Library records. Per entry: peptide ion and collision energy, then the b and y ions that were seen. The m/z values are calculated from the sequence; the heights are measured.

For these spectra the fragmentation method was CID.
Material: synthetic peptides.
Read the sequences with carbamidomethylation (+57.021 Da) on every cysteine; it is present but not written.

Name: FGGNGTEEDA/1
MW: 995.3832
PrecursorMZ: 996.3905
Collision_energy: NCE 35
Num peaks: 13
334.12 3 y3
376.16 2 b4
433.18 2 b5
463.17 3 y4
534.23 8 b6
564.21 6 y5
621.24 14 y6
663.27 16 b7
735.28 8 y7
792.30 62 y8
792.32 62 b8
849.32 7 y9
907.34 100 b9

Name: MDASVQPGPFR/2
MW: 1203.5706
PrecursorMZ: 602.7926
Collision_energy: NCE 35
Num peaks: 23
175.12 1 y1
247.07 4 b2
318.11 5 b3
322.19 1 y2
351.19 1 y6²⁺
405.14 4 b4
419.24 3 y3
444.24 1 y8²⁺
476.26 6 y4
479.76 7 y9²⁺
504.21 16 b5
537.27 1 y10²⁺
573.31 100 y5
632.27 34 b6
701.37 49 y6
729.32 1 b7
786.35 3 b8
800.44 11 y7
883.40 1 b9
887.47 9 y8
958.51 8 y9
1030.47 2 b10
1073.54 2 y10

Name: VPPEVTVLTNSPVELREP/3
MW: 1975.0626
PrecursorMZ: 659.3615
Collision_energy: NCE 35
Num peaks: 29
197.13 2 b2
245.11 6 y2
294.18 27 b3
322.17 1 y5²⁺
401.21 22 y3
420.23 43 y7²⁺
514.30 25 y4
520.77 18 y9²⁺
522.29 7 b5
571.30 26 y10²⁺
623.34 28 b6
627.84 38 y11²⁺
643.34 33 y5
677.37 4 y12²⁺
722.41 8 b7
727.90 3 y13²⁺
742.41 7 y6
777.43 3 y14²⁺
835.49 22 b8
839.46 81 y7
866.49 34 b16²⁺
890.48 9 y16²⁺
926.49 100 y8
931.01 100 b17²⁺
936.54 8 b9
1040.54 5 y9
1050.58 4 b10
1137.61 9 b11
1234.67 1 b12

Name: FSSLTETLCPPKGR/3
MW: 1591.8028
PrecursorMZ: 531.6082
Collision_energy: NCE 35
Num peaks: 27
175.12 1 y1
229.15 1 y4²⁺
232.14 1 y2
235.11 11 b2
277.67 5 y5²⁺
322.14 1 b3
357.69 2 y6²⁺
360.24 1 y3
414.23 4 y7²⁺
435.22 2 b4
457.29 1 y4
464.76 11 y8²⁺
529.28 1 y9²⁺
536.27 1 b5
554.34 4 y5
579.80 44 y10²⁺
636.34 15 y11²⁺
679.86 100 y12²⁺
681.34 1 b12²⁺
709.85 1 b13²⁺
714.37 5 y6
723.37 23 y13²⁺
766.36 1 b7
827.46 1 y7
879.45 1 b8
928.50 1 y8
1039.48 1 b9

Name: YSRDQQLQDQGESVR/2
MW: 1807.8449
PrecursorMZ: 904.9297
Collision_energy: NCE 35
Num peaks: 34
274.19 1 y2
361.22 7 y3
407.20 2 b3
446.22 1 b7²⁺
490.26 1 y4
510.25 1 b8²⁺
516.26 1 y9²⁺
522.23 16 b4
547.28 4 y5
580.29 1 y10²⁺
631.79 1 b10²⁺
644.32 1 y11²⁺
650.29 3 b5
660.30 1 b11²⁺
675.34 75 y6
724.82 1 b12²⁺
778.35 4 b6
779.88 4 y13²⁺
790.37 9 y7
817.87 1 b14²⁺
823.40 1 y14²⁺
891.43 3 b7
918.43 5 y8
1019.49 8 b8
1031.51 6 y9
1134.52 100 b9
1159.57 3 y10
1262.58 3 b10
1287.63 14 y11
1319.60 1 b11
1402.66 5 y12
1448.64 9 b12
1535.67 1 b13
1634.74 4 b14

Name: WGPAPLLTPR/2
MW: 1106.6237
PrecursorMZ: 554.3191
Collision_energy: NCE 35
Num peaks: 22
175.12 1 y1
244.11 5 b2
272.17 10 y2
300.20 1 y5²⁺
341.16 4 b3
348.72 31 y6²⁺
373.22 12 y3
384.24 16 y7²⁺
412.20 26 b4
432.77 100 y8²⁺
461.28 7 y9²⁺
486.30 7 y4
509.25 1 b5
599.39 3 y5
622.33 2 b6
696.44 88 y6
735.42 8 b7
767.48 8 y7
836.47 3 b8
864.53 21 y8
921.55 11 y9
933.52 1 b9